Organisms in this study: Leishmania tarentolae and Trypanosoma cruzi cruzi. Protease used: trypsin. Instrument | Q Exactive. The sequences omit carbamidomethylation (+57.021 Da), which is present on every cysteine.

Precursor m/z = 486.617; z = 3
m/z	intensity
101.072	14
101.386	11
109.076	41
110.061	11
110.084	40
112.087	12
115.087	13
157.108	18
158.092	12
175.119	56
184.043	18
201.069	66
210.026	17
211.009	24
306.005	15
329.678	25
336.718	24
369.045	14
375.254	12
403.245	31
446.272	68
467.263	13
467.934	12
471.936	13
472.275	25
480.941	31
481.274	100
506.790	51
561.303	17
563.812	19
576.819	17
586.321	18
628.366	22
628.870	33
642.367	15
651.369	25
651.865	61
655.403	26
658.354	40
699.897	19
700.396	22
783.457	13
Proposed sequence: RFVIRQPDGTLR [very high]
Modified residues: none
Elemental formula: C64H108N22O17
Calculated monoisotopic mass: 1456.8263 Da
Explained intensity: 45%
Neutral mass: 1456.829 Da
Assignments:
  101.072 immonium Q
  112.087 immonium R-NH3
  157.108 y1-H2O
  158.092 y1-NH3
  175.119 y1
  329.678 y6^2+
  336.718 b5^2+
  375.254 a3
  403.245 b3
  446.272 y4
  480.941 prec-NH3^3+
  506.790 b8^2+
  561.303 y5
  576.819 b10-H2O^2+
  642.367 b11^2+
  651.369 y11^2+
  655.403 b5-NH3
  658.354 y6
  783.457 b6-NH3